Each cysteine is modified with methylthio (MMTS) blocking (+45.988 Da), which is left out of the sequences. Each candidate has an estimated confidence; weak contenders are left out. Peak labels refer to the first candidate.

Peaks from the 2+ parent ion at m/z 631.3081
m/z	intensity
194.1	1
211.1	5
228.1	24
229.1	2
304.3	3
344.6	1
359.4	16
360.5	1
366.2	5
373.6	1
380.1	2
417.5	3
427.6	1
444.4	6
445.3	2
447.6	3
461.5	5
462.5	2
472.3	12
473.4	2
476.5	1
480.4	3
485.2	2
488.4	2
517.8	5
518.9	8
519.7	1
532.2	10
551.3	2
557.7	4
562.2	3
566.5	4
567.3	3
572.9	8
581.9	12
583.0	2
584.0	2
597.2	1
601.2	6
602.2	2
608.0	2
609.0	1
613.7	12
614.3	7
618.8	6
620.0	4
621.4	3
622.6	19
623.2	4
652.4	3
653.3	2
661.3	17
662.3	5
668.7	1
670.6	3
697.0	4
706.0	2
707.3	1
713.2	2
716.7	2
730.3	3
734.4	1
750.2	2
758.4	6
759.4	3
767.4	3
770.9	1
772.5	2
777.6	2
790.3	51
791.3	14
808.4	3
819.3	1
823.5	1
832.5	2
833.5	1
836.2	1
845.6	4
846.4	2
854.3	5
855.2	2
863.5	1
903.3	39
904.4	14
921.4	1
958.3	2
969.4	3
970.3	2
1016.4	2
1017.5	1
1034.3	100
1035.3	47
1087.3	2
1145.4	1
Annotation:
- y4, 532.2
- y5 +E, 661.3
- y6 +E, 790.3
- y7 +I, 903.3
- y8 +M, 1034.3
- y8++, 517.8
- y9++ +Q, 581.9
- b2 +VQ, 228.1
- b4 +MI, 472.3
- b5 +E, 601.2
- b6 +E, 730.3
- b8 +DL, 958.3
- y9-H2O++, 572.9
- b2-NH3, 211.1
- prec-H2O++, 622.6
- b4 isotope, 473.4
- b5 isotope, 602.2
- y5 isotope, 662.3
- y6 isotope, 791.3
- y7 isotope, 904.4
- y8 isotope, 1035.3
Ranked matches:
#1 VQMIEEDLER (very high, 99%)
Formula: C52H88N14O20S; Intensity explained: 66%; Bond coverage: 7 of 9; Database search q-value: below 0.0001; Residues the ladder does not order: D7-L8, E9-R10

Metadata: The sample is from Bemisia tabaci. Recorded for this sample: material: whole adult insects; medium: cotton seedlings. Proteins were proteolysed with trypsin. Instrument = LTQ Orbitrap Velos. The fragment scans are low resolution (about ±0.5 m/z).